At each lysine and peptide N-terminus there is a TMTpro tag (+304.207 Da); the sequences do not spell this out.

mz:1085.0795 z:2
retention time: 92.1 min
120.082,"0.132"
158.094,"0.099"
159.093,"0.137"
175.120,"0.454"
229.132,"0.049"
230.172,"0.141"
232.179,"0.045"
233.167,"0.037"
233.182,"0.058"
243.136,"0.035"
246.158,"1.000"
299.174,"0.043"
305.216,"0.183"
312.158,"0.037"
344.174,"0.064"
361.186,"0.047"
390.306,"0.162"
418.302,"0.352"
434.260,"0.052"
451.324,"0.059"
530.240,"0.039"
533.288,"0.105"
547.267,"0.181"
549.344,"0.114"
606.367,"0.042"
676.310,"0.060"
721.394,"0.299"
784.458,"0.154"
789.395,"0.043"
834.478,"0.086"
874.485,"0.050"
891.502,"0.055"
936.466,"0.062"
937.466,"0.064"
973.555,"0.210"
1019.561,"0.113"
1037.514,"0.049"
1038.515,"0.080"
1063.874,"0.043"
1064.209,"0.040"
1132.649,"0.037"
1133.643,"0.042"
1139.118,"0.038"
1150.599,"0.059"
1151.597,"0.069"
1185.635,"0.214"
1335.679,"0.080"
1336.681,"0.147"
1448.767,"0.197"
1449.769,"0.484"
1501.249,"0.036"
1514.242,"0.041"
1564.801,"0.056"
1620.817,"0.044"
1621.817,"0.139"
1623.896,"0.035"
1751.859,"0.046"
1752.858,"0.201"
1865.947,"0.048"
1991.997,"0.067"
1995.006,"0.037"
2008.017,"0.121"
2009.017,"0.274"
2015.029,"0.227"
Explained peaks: 175.120 y1+ +R, 246.158 y2+ +A, 361.186 y3+ +D, 547.267 y4+ +W, 676.310 y5+ +E, 789.395 y6+ +L, 936.466 y7+ +F, 1037.514 y8+ +T, 1150.599 y9+ +L, 1335.679 y11+ +GQ, 1448.767 y12+ +L, 1620.817 y14+ +GD, 1751.859 y15+ +M, 418.302 b1+ +L, 549.344 b2+ +M, 606.367 b3+ +G, 721.394 b4+ +D, 834.478 b5+ +L, 891.502 b6+ +G, 1019.561 b7+ +Q, 1132.649 b8+ +L, 158.094 y1-NH3+, 229.132 y2-NH3+, 530.240 y4-NH3+, 390.306 a1+, 243.136 LE internal, 299.174 LGQ internal, 120.082 Imm-F, 159.093 Imm-W, 305.216 tag ion, 937.466 y7+ M+1, 1133.643 b8+ M+1, 1151.597 y9+ M+1
First choice: LMGDLGQLTFLEWDAR (confidence 0.99)
Mods: only the fixed ones
Precursor mass error: +8.5 ppm
Cleavages seen: 15 of 15
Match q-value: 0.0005
Source protein: NADH dehydrogenase [ubiquinone] 1 alpha subcomplex subunit 9, mitochondrial (Ndufa9, Q9DC69)
Protein's organism: Mus musculus
Residues the ladder does not order: none

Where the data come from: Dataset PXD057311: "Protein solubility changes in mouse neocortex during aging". Organism: Mus musculus. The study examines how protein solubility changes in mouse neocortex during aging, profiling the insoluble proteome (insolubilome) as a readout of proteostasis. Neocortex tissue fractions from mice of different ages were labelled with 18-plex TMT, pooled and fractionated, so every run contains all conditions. Recorded for this sample: run type: fraction series; material: neocortex; fraction: basic pH fraction 20. The protein sample was treated with trypsin for digestion. Peptides were fragmented with HCD and the spectra were recorded on Orbitrap Exploris 480.